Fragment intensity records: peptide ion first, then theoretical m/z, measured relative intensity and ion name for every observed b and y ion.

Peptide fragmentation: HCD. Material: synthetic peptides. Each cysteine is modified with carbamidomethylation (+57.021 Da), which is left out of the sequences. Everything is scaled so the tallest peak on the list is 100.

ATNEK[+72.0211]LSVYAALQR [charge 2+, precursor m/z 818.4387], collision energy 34
productMz 907.50 | i 100 | label y8
productMz 1020.58 | i 73 | label y9
productMz 721.40 | i 51 | label y6
productMz 175.12 | i 46 | label y1
productMz 1220.70 | i 25 | label y10
productMz 820.47 | i 20 | label y7
productMz 558.34 | i 18 | label y5
productMz 487.30 | i 15 | label y4
productMz 416.26 | i 13 | label y3
productMz 1349.74 | i 12 | label y11
productMz 416.18 | i 11 | label b4
productMz 303.18 | i 9 | label y2
productMz 616.29 | i 9 | label b5
productMz 173.09 | i 7 | label b2
productMz 1463.79 | i 6 | label y12

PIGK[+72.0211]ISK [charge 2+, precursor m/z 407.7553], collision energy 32
productMz 604.37 | i 100 | label y5
productMz 717.45 | i 52 | label y6
productMz 147.11 | i 47 | label y1
productMz 234.14 | i 22 | label y2
productMz 211.14 | i 19 | label b2
productMz 468.28 | i 10 | label b4
productMz 347.23 | i 7 | label y3
productMz 547.34 | i 5 | label y4
productMz 668.40 | i 2 | label b6
productMz 581.37 | i 2 | label b5
productMz 268.17 | i 1 | label b3
productMz 234.64 | i 1 | label b4++
productMz 334.70 | i 1 | label b6++

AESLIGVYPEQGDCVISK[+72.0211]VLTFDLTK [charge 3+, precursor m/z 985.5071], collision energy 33
productMz 1223.69 | i 100 | label y10
productMz 724.39 | i 61 | label y6
productMz 147.11 | i 60 | label y1
productMz 837.47 | i 59 | label y7
productMz 936.54 | i 56 | label y8
productMz 1336.77 | i 47 | label y11
productMz 623.34 | i 44 | label y5
productMz 288.12 | i 29 | label b3
productMz 201.09 | i 28 | label b2
productMz 476.27 | i 26 | label y4
productMz 401.20 | i 24 | label b4
productMz 248.16 | i 20 | label y2
productMz 361.24 | i 20 | label y3
productMz 1013.01 | i 18 | label y17++
productMz 670.38 | i 17 | label b7

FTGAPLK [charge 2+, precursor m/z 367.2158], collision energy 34
productMz 147.11 | i 100 | label y1
productMz 357.25 | i 21 | label y3
productMz 474.23 | i 14 | label b5
productMz 586.36 | i 7 | label y6
productMz 260.20 | i 7 | label y2
productMz 485.31 | i 6 | label y5
productMz 428.29 | i 1 | label y4